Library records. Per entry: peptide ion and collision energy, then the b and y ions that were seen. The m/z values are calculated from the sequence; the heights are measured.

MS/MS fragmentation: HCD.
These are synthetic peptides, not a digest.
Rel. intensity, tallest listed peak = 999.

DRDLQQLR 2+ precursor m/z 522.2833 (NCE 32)
464.770 / 999 "y7++"
175.119 / 180 "y1"
657.404 / 130 "y5"
772.431 / 130 "y6"
756.363 / 110 "b6"
387.162 / 90 "b3"
544.320 / 80 "y4"
628.305 / 80 "b5"
869.448 / 80 "b7"
272.135 / 50 "b2"
416.262 / 50 "y3"
500.246 / 30 "b4"
288.203 / 20 "y2"
314.656 / 20 "b5++"
378.685 / 20 "b6++"

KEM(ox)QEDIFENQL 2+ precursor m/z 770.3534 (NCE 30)
890.392 / 999 "b7"
1037.461 / 519 "b8"
777.308 / 410 "b6"
1166.503 / 350 "b9"
704.806 / 300 "b11++"
260.160 / 190 "y2"
374.203 / 180 "y3"
519.234 / 140 "b8++"
405.180 / 130 "b3"
662.281 / 130 "b5"
1280.546 / 110 "b10"
132.102 / 70 "y1"
583.755 / 70 "b9++"
389.158 / 50 "b6++"
640.777 / 50 "b10++"
650.314 / 50 "y5"
445.700 / 40 "b7++"
533.239 / 40 "b4"
258.145 / 30 "b2"
503.246 / 30 "y4"

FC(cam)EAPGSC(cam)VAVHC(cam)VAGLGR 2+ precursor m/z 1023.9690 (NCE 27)
770.380 / 999 "y15++"
1539.752 / 480 "y15"
869.441 / 350 "y8"
805.898 / 280 "y16++"
870.419 / 260 "y17++"
437.149 / 220 "b3"
308.106 / 210 "b2"
508.186 / 200 "b4"
1039.547 / 190 "y10"
732.382 / 180 "y7"
473.283 / 130 "y5"
968.509 / 110 "y9"
232.140 / 90 "y2"
402.246 / 90 "y4"
1178.497 / 80 "b11"
572.352 / 70 "y6"
1315.556 / 70 "b12"
1442.699 / 70 "y14"
1138.615 / 60 "y11"
1298.646 / 60 "y12"
1610.789 / 60 "y16"
1008.391 / 50 "b9"
1079.428 / 50 "b10"
1385.678 / 50 "y13"
1574.655 / 50 "b14"
175.119 / 40 "y1"
1475.586 / 40 "b13"
345.224 / 30 "y3"
1815.797 / 30 "b17"

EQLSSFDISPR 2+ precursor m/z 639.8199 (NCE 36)
908.447 / 999 "y8"
472.288 / 719 "y4"
1021.531 / 649 "y9"
821.415 / 539 "y7"
258.108 / 420 "b2"
359.204 / 330 "y3"
587.315 / 310 "y5"
734.383 / 290 "y6"
272.172 / 210 "y2"
175.119 / 130 "y1"
371.193 / 30 "b3"

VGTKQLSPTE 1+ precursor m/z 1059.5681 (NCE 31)
714.414 / 999 "b7"
514.298 / 599 "b5"
627.382 / 579 "b6"
346.161 / 190 "y3"
433.193 / 120 "y4"
386.240 / 100 "b4"
912.515 / 90 "b9"
802.430 / 60 "y7"
674.336 / 40 "y6"
811.467 / 40 "b8"
258.145 / 30 "b3"
903.478 / 30 "y8"

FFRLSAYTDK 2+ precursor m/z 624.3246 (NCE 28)
147.113 / 999 "y1"
262.140 / 999 "y2"
1101.536 / 749 "b9"
363.187 / 500 "y3"
885.462 / 500 "b7"
722.398 / 250 "b6"
986.509 / 250 "b8"

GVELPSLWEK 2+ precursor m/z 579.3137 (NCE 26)
759.404 / 999 "y6"
286.140 / 420 "b3"
157.097 / 280 "b2"
1001.530 / 260 "y8"
872.488 / 200 "y7"
380.205 / 170 "y6++"
399.224 / 70 "b4"
462.235 / 50 "y3"
662.351 / 30 "y5"
147.113 / 20 "y1"
276.155 / 20 "y2"
575.319 / 20 "y4"
436.747 / 10 "y7++"

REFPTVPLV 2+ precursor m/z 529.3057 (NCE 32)
730.388 / 999 "b6"
328.223 / 450 "y3"
631.320 / 200 "b5"
231.170 / 80 "y2"
940.525 / 80 "b8"
118.086 / 40 "y1"
414.224 / 20 "b7++"
433.219 / 20 "b3"

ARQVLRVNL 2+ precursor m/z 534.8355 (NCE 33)
841.525 / 999 "y7"
362.732 / 545 "b6++"
469.288 / 454 "b8++"
713.467 / 454 "y6"
228.146 / 363 "b2"
421.266 / 363 "y7++"
455.272 / 363 "b4"
614.398 / 363 "y5"
412.267 / 272 "b7++"
501.314 / 272 "y4"
568.357 / 272 "b5"
246.145 / 182 "y2"
132.102 / 91 "y1"
356.204 / 91 "b3"

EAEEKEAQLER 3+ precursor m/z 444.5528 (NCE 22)
417.246 / 999 "y3"
501.764 / 450 "y8++"
566.286 / 420 "y9++"
437.243 / 410 "y7++"
304.162 / 320 "y2"
545.304 / 310 "y4"
601.804 / 100 "y10++"
209.126 / 90 "y3++"
175.119 / 80 "y1"
273.156 / 80 "y4++"
616.341 / 70 "y5"
201.087 / 60 "b2"
308.674 / 50 "y5++"
745.384 / 40 "y6"
587.267 / 20 "b5"

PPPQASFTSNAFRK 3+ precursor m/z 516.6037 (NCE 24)
677.349 / 999 "y12++"
725.875 / 562 "y13++"
722.394 / 219 "y6"
635.362 / 172 "y5"
521.319 / 140 "y4"
725.362 / 140 "b7"
195.113 / 125 "b2"
450.282 / 125 "y3"
578.293 / 125 "b6"
361.701 / 109 "y6++"
412.225 / 94 "y7++"
823.442 / 94 "y7"
491.261 / 78 "b5"
701.349 / 62 "b13++"
826.409 / 62 "b8"
318.185 / 47 "y5++"
628.823 / 47 "y11++"
147.113 / 31 "y1"
261.163 / 31 "y4++"
420.224 / 31 "b4"
485.759 / 31 "y8++"
564.793 / 31 "y10++"
913.441 / 31 "b9"
529.275 / 16 "y9++"